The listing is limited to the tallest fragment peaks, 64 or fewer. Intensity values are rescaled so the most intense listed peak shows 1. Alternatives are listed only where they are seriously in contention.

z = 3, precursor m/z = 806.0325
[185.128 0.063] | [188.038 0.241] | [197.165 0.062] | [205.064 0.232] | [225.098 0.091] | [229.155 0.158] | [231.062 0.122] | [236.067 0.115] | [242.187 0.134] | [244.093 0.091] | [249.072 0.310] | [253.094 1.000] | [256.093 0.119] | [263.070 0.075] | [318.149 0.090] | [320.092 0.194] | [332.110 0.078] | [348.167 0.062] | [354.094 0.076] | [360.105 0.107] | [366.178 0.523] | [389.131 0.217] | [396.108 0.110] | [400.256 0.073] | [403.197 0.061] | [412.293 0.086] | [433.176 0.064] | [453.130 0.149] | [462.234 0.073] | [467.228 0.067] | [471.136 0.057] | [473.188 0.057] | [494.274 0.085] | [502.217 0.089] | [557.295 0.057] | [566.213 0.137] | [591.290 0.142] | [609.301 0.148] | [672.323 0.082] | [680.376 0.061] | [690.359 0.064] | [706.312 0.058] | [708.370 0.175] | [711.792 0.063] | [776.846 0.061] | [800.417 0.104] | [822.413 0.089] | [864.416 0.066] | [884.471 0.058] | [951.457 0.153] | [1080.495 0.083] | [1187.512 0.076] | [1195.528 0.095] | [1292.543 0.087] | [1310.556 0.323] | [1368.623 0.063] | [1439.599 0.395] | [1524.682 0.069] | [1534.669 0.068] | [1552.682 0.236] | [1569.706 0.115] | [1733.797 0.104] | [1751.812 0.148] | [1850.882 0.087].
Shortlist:
  DHLKDVNEEDDELKAVIGM[Oxidation]DD, probability 0.99
Mods: oxidation on M19
Formula: C99H158N26O42S
Mass error: +0.4 ppm
Share of listed intensity explained: 83%
Bond coverage: 17 of 20
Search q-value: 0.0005
Protein's organism: Caenorhabditis elegans
Order not shown by the fragments: D1-H2, K14-A15
Fragment assignments: [(249.07, "y2"), (396.11, "y3"), (453.13, "y4"), (566.21, "y5"), (864.42, "y8"), (253.09, "b2"), (366.18, "b3"), (494.27, "b4"), (609.30, "b5"), (708.37, "b6"), (822.41, "b7"), (951.46, "b8"), (1080.50, "b9"), (1195.53, "b10"), (1310.56, "b11"), (1439.60, "b12"), (1552.68, "b13"), (776.85, "b13++"), (1751.81, "b15"), (1850.88, "b16"), (231.06, "y2-H2O"), (332.11, "y3-CH4SO"), (389.13, "y4-CH4SO"), (502.22, "y5-CH4SO"), (672.32, "y7-CH4SO"), (800.42, "y8-CH4SO"), (348.17, "b3-H2O"), (591.29, "b5-H2O"), (690.36, "b6-H2O"), (403.20, "b7-NH3++"), (467.23, "b8-H2O++"), (1292.54, "b11-H2O"), (711.79, "b12-NH3++"), (1534.67, "b13-H2O"), (1733.80, "b15-H2O"), (225.10, "a2"), (680.38, "a6"), (1524.68, "a13"), (205.06, "int. GM[Oxidation]"), (242.19, "int. LK"), (244.09, "int. NE"), (263.07, "int. M[Oxidation]D"), (318.15, "int. IGM[Oxidation]"), (320.09, "int. GM[Oxidation]D"), (360.11, "int. EDD"), (412.29, "int. LKAV"), (433.18, "int. IGM[Oxidation]D"), (473.19, "int. DDEL")]

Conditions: The sample material stems from Caenorhabditis elegans. Conditions of this sample: strain: syp-4::ha(ie29); gfp::cosa-1(meIs8); genotype: HA-tagged SYP-4, GFP-tagged COSA-1; material: meiotic nuclei from germline; time: young adult (48 hours after L1); medium: peptone-enriched nematode growth medium with E. coli OP50; treatment: bait: anti-HA antibody (SYP-4::HA); extract: anti-HA immunoprecipitation, in-gel digestion. Digestion enzyme: chymotrypsin.